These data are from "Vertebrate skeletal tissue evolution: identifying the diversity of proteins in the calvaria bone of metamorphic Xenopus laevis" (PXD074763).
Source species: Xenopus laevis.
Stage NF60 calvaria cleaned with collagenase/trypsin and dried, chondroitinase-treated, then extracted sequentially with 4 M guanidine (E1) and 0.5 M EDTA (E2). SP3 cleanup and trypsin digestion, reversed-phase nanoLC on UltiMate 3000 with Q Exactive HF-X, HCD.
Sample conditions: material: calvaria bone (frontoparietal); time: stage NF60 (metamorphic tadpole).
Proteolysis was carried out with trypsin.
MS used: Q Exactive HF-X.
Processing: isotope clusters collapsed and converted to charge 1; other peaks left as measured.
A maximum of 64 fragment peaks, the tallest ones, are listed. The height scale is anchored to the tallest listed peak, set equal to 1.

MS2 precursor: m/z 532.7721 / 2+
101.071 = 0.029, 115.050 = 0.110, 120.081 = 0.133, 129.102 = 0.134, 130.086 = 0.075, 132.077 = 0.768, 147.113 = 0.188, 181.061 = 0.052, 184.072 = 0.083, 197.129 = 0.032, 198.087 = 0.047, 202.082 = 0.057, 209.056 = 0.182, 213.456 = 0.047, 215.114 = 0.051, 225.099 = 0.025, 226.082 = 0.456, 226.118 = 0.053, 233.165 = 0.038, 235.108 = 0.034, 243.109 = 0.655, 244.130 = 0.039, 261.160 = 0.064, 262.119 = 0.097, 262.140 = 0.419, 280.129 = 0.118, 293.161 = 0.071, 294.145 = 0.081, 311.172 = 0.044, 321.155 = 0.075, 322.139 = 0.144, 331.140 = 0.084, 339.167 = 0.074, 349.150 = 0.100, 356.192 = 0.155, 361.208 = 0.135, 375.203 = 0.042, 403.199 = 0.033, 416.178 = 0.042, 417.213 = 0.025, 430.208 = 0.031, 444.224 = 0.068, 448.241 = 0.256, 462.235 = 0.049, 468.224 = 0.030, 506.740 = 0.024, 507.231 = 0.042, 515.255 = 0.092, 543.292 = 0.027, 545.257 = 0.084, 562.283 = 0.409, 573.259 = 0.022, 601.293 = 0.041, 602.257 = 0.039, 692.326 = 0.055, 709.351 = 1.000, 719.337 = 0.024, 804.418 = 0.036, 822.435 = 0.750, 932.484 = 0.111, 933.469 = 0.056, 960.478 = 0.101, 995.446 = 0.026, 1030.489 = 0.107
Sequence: NQLFNSVDK
How sure: confident
PTMs: none
Mass error: -0.2 ppm
Matched intensity: 70%
Cleavages seen: 7 of 8
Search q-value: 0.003
Neutral mass: 1063.530 Da
Residues whose order the peaks leave open: N1-Q2
Peak labels:
101.071 = 0.029 <imm. Q>, 115.050 = 0.110 <n/a>, 120.081 = 0.133 <imm. F>, 129.102 = 0.134 <y1-H2O>, 130.086 = 0.075 <y1-NH3>, 132.077 = 0.768 <n/a>, 147.113 = 0.188 <y1>, 181.061 = 0.052 <n/a>, 184.072 = 0.083 <internal NS-H2O>, 197.129 = 0.032 <n/a>, 198.087 = 0.047 <n/a>, 202.082 = 0.057 <internal NS>, 209.056 = 0.182 <n/a>, 213.456 = 0.047 <n/a>, 215.114 = 0.051 <a2>, 225.099 = 0.025 <b2-H2O>, 226.082 = 0.456 <b2-NH3>, 226.118 = 0.053 <n/a>, 233.165 = 0.038 <internal LF-CO>, 235.108 = 0.034 <n/a>, 243.109 = 0.655 <b2>, 244.130 = 0.039 <y2-H2O>, 261.160 = 0.064 <internal LF>, 262.119 = 0.097 <internal FN>, 262.140 = 0.419 <y2>, 280.129 = 0.118 <n/a>, 293.161 = 0.071 <n/a>, 294.145 = 0.081 <n/a>, 311.172 = 0.044 <n/a>, 321.155 = 0.075 <n/a>, 322.139 = 0.144 <n/a>, 331.140 = 0.084 <internal FNS-H2O>, 339.167 = 0.074 <b3-NH3>, 349.150 = 0.100 <internal FNS>, 356.192 = 0.155 <b3>, 361.208 = 0.135 <y3>, 375.203 = 0.042 <internal LFN>, 403.199 = 0.033 <n/a>, 416.178 = 0.042 <internal NSVD>, 417.213 = 0.025 <n/a>, 430.208 = 0.031 <n/a>, 444.224 = 0.068 <n/a>, 448.241 = 0.256 <y4>, 462.235 = 0.049 <internal LFNS>, 468.224 = 0.030 <n/a>, 506.740 = 0.024 <n/a>, 507.231 = 0.042 <n/a>, 515.255 = 0.092 <n/a>, 543.292 = 0.027 <n/a>, 545.257 = 0.084 <y5-NH3>, 562.283 = 0.409 <y5>, 573.259 = 0.022 <n/a>, 601.293 = 0.041 <n/a>, 602.257 = 0.039 <n/a>, 692.326 = 0.055 <y6-NH3>, 709.351 = 1.000 <y6>, 719.337 = 0.024 <n/a>, 804.418 = 0.036 <y7-H2O>, 822.435 = 0.750 <y7>, 932.484 = 0.111 <y8-H2O>, 933.469 = 0.056 <y8-NH3>, 960.478 = 0.101 <n/a>, 995.446 = 0.026 <n/a>, 1030.489 = 0.107 <n/a>